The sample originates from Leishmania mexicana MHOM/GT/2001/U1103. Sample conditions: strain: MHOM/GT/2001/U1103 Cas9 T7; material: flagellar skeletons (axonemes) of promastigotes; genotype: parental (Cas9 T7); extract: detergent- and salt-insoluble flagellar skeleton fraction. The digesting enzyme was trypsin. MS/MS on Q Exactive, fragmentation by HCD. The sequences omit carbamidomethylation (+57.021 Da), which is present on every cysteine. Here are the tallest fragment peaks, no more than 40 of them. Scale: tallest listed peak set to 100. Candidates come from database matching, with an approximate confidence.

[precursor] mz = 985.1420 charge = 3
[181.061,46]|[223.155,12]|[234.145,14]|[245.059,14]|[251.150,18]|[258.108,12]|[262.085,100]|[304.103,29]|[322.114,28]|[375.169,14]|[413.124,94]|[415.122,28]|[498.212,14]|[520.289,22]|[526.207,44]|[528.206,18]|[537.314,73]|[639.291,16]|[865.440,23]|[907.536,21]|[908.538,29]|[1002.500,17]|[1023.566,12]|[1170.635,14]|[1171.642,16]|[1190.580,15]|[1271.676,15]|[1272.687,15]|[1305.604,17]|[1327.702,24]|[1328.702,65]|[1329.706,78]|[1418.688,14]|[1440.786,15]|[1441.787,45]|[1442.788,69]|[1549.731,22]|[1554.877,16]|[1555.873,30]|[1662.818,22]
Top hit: NM[+15.9949]ITGTSQADAAILMIDSTHGGFEAGISK isolated at M+1 (high)
Modified residues: oxidation on M2 | Formula: C124H202N34O45S2 | Monoisotopic mass: 2951.4005 Da | Share of listed intensity explained: 24% | Bond coverage: 10 of 28 | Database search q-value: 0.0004 | Residues the ladder does not order: N1-M2, T4-I13, S18-T19, G21-I27, S28-K29
Ions assigned:
* 262.09 = b2+
* 865.44 = y9+
* 1662.82 = y16+
* 1549.73 = y15+
* 1002.50 = y10+
* 1305.60 = y13+
* 1190.58 = y12+
* 245.06 = b2-NH3+
* 375.17 = b3+
* 1418.69 = y14+
* 234.15 = y2+
* 258.11 = internal ADA